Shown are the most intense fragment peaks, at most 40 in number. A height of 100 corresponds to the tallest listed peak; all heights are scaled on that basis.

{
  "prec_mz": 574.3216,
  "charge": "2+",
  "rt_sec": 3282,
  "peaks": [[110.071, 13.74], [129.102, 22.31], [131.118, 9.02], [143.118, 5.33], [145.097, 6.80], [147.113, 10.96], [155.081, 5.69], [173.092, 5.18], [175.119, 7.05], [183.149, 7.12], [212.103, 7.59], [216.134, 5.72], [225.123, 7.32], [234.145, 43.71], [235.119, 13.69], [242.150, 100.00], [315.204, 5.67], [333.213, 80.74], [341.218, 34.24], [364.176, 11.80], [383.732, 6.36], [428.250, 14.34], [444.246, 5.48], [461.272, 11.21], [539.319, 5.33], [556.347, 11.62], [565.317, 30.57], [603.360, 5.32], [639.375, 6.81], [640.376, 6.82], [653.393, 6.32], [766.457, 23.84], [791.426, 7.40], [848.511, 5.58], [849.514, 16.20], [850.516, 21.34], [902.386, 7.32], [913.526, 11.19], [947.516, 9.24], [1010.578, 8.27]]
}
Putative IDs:
1) HPFPGPGLAVR 70%
2) HPFPGPGLGIR 10%
Assigned peaks (best match): 175.119 y1, 766.457 y8, 383.732 y8^2, 913.526 y9, 1010.578 y10, 235.119 b2, 364.176 b3-H2O, 565.317 p-H2O^2, 212.103 internal GPG, 242.150 internal GLA, 341.218 internal GLAV, 110.071 immonium H

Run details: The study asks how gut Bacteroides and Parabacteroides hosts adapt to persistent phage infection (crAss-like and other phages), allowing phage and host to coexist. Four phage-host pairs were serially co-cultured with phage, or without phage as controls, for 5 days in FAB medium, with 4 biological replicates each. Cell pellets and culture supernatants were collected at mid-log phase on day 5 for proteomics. The protein sample was treated with trypsin for digestion. MS instrument: Orbitrap Exploris 480 | fragmentation: HCD.